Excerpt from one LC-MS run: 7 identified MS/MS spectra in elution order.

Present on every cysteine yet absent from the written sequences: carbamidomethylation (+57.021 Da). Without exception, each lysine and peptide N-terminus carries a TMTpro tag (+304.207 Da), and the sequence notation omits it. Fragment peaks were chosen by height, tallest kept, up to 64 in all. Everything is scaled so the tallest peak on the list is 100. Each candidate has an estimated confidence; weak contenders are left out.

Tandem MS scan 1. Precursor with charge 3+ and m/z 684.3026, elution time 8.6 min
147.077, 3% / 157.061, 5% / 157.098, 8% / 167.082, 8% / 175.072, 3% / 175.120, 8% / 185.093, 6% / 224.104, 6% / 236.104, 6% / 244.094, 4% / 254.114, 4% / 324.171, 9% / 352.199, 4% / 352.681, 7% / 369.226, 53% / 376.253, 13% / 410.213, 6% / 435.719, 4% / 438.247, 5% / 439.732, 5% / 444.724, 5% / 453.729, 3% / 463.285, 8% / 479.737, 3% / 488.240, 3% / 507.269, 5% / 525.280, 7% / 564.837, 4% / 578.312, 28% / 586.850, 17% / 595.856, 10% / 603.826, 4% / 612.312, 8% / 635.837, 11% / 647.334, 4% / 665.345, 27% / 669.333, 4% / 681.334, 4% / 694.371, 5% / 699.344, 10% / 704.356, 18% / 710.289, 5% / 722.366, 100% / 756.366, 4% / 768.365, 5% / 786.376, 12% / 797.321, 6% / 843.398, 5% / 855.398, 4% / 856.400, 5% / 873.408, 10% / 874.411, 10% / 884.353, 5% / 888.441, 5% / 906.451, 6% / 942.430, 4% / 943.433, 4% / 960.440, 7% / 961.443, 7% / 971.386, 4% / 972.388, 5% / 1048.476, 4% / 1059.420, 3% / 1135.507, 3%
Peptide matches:
  ASDSGPSSSSSSSSS(+79.97)PPR 98%
Precursor error: +2.3 ppm
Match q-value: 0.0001
Species: Mus musculus
Residues the ladder does not order: P6-S7, S13-S15
Interpreted peaks: internal SS-CO 147.077 | internal SS-H2O 157.061 | internal PS-CO 157.098 | internal PS-H2O 167.082 | internal SS 175.072 | y1+ 175.120 | internal PS 185.093 | y3-NH3+ 352.199 | y3+ 369.226 | b1+ 376.253 | y4-H3PO4+ 438.247 | b2+ 463.285 | y5-H3PO4+ 525.280 | b3+ 578.312 | y6-H3PO4+ 612.312 | b4-H2O+ 647.334 | b4+ 665.345 | a5+ 694.371 | y7-H3PO4+ 699.344 | b5-H2O+ 704.356 | y6+ 710.289 | b5+ 722.366 | y8-H3PO4+ 786.376 | y7+ 797.321 | y9-H3PO4+ 873.408 | y9-H3PO4+ iso1 874.411 | y8+ 884.353 | b7-H2O+ 888.441 | b7+ 906.451 | y10-H3PO4+ 960.440 | y10-H3PO4+ iso1 961.443 | y9+ 971.386 | y9+ iso1 972.388

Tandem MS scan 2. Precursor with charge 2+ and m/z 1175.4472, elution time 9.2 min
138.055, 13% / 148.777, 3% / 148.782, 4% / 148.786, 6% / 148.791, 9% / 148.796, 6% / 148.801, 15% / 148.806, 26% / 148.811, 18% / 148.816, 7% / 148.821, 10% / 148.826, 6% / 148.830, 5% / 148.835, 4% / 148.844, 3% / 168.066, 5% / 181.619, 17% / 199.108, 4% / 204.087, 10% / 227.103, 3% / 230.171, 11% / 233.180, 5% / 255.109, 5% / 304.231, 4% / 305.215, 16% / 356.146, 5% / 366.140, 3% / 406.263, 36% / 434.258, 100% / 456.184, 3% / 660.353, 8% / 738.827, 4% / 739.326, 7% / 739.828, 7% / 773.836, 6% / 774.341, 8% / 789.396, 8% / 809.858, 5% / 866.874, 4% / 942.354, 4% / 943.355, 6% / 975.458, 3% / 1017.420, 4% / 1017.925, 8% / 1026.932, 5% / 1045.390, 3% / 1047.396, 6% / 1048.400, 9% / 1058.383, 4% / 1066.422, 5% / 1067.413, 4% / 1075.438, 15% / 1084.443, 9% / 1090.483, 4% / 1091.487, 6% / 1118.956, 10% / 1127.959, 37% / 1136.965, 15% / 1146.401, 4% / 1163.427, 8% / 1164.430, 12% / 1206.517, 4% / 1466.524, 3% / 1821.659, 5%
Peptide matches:
  EPEEGEDDRDS(+79.97)ANGEDDS 90%
Precursor error: +3.1 ppm
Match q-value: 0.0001
Species: Mus musculus
Residues the ladder does not order: P2-E3, G5-E6, D8-D10, S11-S18
Interpreted peaks: intact tag 305.215 | internal PEE 356.146 | a1+ 406.263 | b1+ 434.258 | b3+ 660.353 | b10++ 738.827 | b10++ iso1 739.326 | b10++ iso2 739.828 | b4+ 789.396 | b6+ 975.458 | y10-H3PO4+ 1047.396 | b7+ 1090.483

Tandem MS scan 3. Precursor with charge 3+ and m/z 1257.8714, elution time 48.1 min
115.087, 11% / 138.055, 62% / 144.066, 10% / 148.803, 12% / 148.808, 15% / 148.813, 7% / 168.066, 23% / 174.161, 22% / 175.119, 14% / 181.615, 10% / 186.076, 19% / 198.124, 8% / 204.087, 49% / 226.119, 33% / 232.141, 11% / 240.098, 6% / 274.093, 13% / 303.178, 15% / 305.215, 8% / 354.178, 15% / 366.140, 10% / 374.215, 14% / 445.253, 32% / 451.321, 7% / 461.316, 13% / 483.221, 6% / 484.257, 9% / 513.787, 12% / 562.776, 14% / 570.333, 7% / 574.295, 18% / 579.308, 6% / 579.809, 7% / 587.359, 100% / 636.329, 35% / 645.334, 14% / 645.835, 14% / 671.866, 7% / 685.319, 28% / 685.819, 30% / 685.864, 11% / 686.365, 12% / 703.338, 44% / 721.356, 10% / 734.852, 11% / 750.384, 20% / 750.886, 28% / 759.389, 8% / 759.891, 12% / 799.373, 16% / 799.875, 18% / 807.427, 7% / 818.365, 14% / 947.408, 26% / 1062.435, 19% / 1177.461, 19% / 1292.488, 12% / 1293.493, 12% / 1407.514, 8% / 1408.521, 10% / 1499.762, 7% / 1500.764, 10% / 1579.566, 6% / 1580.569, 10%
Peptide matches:
  RGS(+79.97)PGGVEMNVELPQQEGDDDDDEDEEAAAGR 99%
Precursor error: +3.0 ppm
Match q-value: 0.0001
Species: Mus musculus
Residues the ladder does not order: G2-E8, M9-N10, L13-E17, G18-D19
Interpreted peaks: y1+ 175.119 | internal PQ-CO 198.124 | internal PQ 226.119 | y2+ 232.141 | y3+ 303.178 | intact tag 305.215 | internal PQQ 354.178 | y4+ 374.215 | y5+ 445.253 | b1+ 461.316 | internal PQQE 483.221 | b8-H3PO4++ 513.787 | b8++ 562.776 | y6+ 574.295 | b9-H3PO4++ 579.308 | b9-H3PO4++ iso1 579.809 | b3-H3PO4+ 587.359 | b10-H3PO4++ 636.329 | b10++ 685.319 | b10++ iso1 685.819 | b11-H3PO4++ 685.864 | b11-H3PO4++ iso1 686.365 | y7+ 703.338 | b11++ 734.852 | b12-H3PO4++ 750.384 | b12-H3PO4++ iso1 750.886 | b12++ 799.373 | b12++ iso1 799.875 | y8+ 818.365 | y9+ 947.408 | y10+ 1062.435 | y11+ 1177.461 | y12+ 1292.488 | y12+ iso1 1293.493 | y13+ 1407.514 | y13+ iso1 1408.521 | b12-H3PO4+ 1499.762 | b12-H3PO4+ iso1 1500.764 | y15+ 1579.566 | y15+ iso1 1580.569

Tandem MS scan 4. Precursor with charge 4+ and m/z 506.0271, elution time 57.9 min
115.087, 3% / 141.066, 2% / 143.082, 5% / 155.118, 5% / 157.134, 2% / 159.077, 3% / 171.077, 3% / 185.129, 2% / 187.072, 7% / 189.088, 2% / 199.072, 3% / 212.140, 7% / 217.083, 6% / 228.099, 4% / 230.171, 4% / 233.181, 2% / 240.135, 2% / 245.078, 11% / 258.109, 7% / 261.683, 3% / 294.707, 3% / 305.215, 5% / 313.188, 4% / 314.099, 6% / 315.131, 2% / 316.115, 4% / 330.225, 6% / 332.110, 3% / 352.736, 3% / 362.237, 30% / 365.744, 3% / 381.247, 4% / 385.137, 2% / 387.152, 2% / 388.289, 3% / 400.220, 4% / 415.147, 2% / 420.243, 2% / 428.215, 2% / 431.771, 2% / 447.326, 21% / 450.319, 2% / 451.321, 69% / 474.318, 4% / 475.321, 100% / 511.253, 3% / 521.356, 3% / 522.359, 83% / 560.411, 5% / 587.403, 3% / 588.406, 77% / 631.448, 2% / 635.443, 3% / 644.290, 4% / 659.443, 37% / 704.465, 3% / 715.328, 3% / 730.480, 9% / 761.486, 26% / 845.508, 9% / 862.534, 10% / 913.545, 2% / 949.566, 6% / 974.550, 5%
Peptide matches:
  GILAADESTGS(+79.97)IAK 99%
Precursor error: +2.7 ppm
Residues the ladder does not order: S8-S11
Interpreted peaks: internal AA-CO 115.087 | internal TG-H2O 141.066 | internal AA 143.082 | internal LA-CO 157.134 | internal TG 159.077 | internal ST-H2O 171.077 | internal LA 185.129 | internal AD 187.072 | internal ST 189.088 | internal ES-H2O 199.072 | internal ES 217.083 | internal DE 245.078 | internal AAD 258.109 | y2++ 261.683 | intact tag 305.215 | internal DES-H2O 314.099 | internal ADE 316.115 | internal DES 332.110 | y4-H3PO4++ 352.736 | b1+ 362.237 | y5-H3PO4++ 381.247 | internal AADE 387.152 | y6-H3PO4++ 431.771 | a2+ 447.326 | y1+ 451.321 | b2+ 475.321 | y2+ 522.359 | a3+ 560.411 | b3+ 588.406 | a4+ 631.448 | y3+ 635.443 | b4+ 659.443 | y4-H3PO4+ 704.465 | b5+ 730.480 | y5-H3PO4+ 761.486 | b6+ 845.508 | y6-H3PO4+ 862.534 | y7-H3PO4+ 949.566 | b7+ 974.550

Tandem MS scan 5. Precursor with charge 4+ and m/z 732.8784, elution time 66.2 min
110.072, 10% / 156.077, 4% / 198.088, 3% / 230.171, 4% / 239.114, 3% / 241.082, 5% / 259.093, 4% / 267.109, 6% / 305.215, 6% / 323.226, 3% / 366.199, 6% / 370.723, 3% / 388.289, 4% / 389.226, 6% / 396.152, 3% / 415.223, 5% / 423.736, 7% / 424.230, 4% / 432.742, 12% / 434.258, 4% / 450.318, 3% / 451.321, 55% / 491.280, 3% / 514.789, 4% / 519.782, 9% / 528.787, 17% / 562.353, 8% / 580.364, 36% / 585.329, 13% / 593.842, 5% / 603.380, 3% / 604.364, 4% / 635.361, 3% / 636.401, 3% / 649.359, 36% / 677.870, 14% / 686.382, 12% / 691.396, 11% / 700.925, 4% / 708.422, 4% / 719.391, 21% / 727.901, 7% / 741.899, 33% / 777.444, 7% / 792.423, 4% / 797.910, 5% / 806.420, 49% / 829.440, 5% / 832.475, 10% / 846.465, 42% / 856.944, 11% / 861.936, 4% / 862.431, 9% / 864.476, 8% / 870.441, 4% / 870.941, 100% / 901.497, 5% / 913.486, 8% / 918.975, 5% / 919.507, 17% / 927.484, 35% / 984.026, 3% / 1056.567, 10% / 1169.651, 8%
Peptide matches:
  EGLDISHLQGQEELLSS(+79.97)QEK 95%
Precursor error: +2.4 ppm
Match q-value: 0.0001
Species: Mus musculus
Residues the ladder does not order: S16-S17
Interpreted peaks: H immonium 110.072 | internal EE-H2O 241.082 | internal EE 259.093 | intact tag 305.215 | y4-H3PO4++ 389.226 | y5-H3PO4++ 432.742 | b1+ 434.258 | y1+ 451.321 | b2+ 491.280 | b7-H2O++ 519.782 | b7++ 528.787 | y2-H2O+ 562.353 | y2+ 580.364 | b8++ 585.329 | b3+ 604.364 | b9++ 649.359 | b10++ 677.870 | y3-NH3+ 691.396 | y3+ 708.422 | b4+ 719.391 | b11++ 741.899 | y4-H3PO4+ 777.444 | b12-NH3++ 797.910 | b12++ 806.420 | b5+ 832.475 | b13-H2O++ 861.936 | b13-NH3++ 862.431 | y5-H3PO4+ 864.476 | b13++ 870.941 | b6-H2O+ 901.497 | b14-NH3++ 918.975 | b6+ 919.507 | b14++ 927.484 | b15++ 984.026 | b7+ 1056.567 | b8+ 1169.651

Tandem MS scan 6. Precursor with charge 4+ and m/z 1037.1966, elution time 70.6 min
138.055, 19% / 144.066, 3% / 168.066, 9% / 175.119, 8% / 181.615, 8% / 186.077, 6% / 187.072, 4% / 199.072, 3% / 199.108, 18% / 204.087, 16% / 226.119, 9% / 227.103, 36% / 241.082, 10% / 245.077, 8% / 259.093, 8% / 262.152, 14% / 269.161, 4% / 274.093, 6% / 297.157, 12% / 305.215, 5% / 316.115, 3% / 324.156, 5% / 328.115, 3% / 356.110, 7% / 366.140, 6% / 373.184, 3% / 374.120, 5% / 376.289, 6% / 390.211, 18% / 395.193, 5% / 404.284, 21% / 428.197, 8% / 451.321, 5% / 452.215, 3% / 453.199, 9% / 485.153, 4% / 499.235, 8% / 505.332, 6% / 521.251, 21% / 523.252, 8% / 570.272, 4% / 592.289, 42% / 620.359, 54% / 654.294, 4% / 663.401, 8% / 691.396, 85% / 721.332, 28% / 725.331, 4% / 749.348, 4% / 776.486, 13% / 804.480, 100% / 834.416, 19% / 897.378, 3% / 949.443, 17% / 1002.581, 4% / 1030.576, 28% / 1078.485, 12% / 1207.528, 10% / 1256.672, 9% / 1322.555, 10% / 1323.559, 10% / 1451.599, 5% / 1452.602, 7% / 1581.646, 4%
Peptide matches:
  VTDALPEPEPAGAMAAS(+79.97)EEGEEEEDEEDLEAMQSR 99%
Precursor error: +2.7 ppm
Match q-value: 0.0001
Species: Mus musculus
Residues the ladder does not order: P6-E7, P8-E9, P10-E23
Interpreted peaks: y1+ 175.119 | internal DA 187.072 | internal PE-CO 199.108 | internal PAG 226.119 | internal PE 227.103 | internal EE-H2O 241.082 | internal ED 245.077 | internal EE 259.093 | y2+ 262.152 | internal PAGA 297.157 | intact tag 305.215 | internal EEG 316.115 | internal PEP 324.156 | internal EED-H2O 356.110 | y3-NH3+ 373.184 | internal EED 374.120 | a1+ 376.289 | y3+ 390.211 | internal PEPA 395.193 | b1+ 404.284 | internal PAGAM 428.197 | internal PEPAG 452.215 | internal PEPE 453.199 | internal PAGAMA 499.235 | b2+ 505.332 | y4+ 521.251 | internal PEPAGA 523.252 | y5+ 592.289 | b3+ 620.359 | a4+ 663.401 | b4+ 691.396 | y6+ 721.332 | a5+ 776.486 | b5+ 804.480 | y7+ 834.416 | y8+ 949.443 | a7+ 1002.581 | b7+ 1030.576 | y9+ 1078.485 | y10+ 1207.528 | b9+ 1256.672 | y11+ 1322.555 | y11+ iso1 1323.559 | y12+ 1451.599 | y12+ iso1 1452.602

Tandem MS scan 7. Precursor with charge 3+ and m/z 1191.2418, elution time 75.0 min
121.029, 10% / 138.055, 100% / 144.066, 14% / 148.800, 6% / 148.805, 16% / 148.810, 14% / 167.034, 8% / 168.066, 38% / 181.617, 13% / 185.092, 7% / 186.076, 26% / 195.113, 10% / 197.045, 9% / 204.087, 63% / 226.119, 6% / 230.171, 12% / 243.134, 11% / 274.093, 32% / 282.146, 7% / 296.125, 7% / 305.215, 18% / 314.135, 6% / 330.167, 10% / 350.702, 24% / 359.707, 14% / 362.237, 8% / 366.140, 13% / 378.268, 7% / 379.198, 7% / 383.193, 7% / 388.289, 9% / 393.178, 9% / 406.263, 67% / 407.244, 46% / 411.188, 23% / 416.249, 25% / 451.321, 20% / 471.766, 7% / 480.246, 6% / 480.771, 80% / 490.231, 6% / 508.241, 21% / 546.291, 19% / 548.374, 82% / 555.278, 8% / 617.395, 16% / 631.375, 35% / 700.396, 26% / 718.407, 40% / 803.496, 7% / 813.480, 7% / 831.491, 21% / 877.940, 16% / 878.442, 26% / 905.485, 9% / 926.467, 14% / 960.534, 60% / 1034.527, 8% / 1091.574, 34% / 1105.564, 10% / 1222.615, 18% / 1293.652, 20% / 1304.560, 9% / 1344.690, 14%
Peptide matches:
  TPQSLEMMAIESPPPSEPAAAECQS(+79.97)PK 99%
Precursor error: +2.6 ppm
Species: Mus musculus
Residues the ladder does not order: P2-Q3, I10-S25
Interpreted peaks: internal SPP 282.146 | internal ESP-H2O 296.125 | intact tag 305.215 | internal ESP 314.135 | internal SLE 330.167 | a1+ 378.268 | internal SPPP 379.198 | b1+ 406.263 | internal ESPP 411.188 | y1+ 451.321 | internal PPPSE 508.241 | y2+ 548.374 | internal PQSLE 555.278 | y3-H3PO4+ 617.395 | b3+ 631.375 | b4-H2O+ 700.396 | b4+ 718.407 | a5+ 803.496 | b5-H2O+ 813.480 | b5+ 831.491 | y14-H3PO4++ 877.940 | y14-H3PO4++ iso1 878.442 | y5-H3PO4+ 905.485 | y15-H3PO4++ 926.467 | b6+ 960.534 | y6-H3PO4+ 1034.527 | b7+ 1091.574 | y7-H3PO4+ 1105.564 | b8+ 1222.615 | b9+ 1293.652 | y10-H3PO4+ 1344.690

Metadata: The sample analysed here came from Mus musculus. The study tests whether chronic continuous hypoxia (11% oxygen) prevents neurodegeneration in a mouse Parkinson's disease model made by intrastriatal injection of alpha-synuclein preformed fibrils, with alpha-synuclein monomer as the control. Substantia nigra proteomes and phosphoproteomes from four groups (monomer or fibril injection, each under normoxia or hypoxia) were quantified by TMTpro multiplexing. Experimental condition: strain: C57BL/6J; material: substantia nigra; extract: phosphopeptide enrichment (Fe-NTA); method: TMTpro multiplex, Orbitrap LC-MS/MS; mixed conditions: alpha-synuclein monomer or preformed fibril injection, normoxia (21% oxygen) or hypoxia (11% oxygen). Proteolytic enzyme: trypsin. Fragmentation type: HCD.